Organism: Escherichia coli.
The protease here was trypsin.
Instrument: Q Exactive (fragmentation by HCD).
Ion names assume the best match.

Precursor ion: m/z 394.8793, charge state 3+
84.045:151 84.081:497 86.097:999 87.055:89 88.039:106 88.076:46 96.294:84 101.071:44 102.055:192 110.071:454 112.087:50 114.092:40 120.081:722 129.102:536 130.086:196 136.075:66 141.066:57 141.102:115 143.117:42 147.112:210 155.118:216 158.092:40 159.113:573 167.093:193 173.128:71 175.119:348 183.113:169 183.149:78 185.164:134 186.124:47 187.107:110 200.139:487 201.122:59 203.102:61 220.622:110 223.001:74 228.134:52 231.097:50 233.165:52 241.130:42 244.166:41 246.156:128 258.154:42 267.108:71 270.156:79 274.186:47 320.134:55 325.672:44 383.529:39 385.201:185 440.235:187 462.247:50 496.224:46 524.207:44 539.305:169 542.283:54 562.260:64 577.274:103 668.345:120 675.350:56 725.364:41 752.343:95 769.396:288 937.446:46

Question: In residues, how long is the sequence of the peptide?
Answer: Length: 10 residues.

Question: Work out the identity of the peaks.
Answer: 175.119 = y1; 246.156 = y2; 440.235 = y3; 220.622 = y3++; 539.305 = y4; 270.156 = y4++; 668.345 = y5; 769.396 = y6; 385.201 = y6++; 228.134 = b2; 158.092 = y1-NH3; 325.672 = y5-H2O++; 87.055 = a1; 200.139 = a2; 84.045 = imm. E-H2O; 86.097 = imm. L/I; 102.055 = imm. E; 110.071 = imm. H; 112.087 = imm. R-NH3

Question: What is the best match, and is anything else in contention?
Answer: NISVTEVH[+57.0215]AR (highly likely, 90%)

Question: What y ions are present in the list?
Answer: y1, y2, y3, y4, y5 and y6.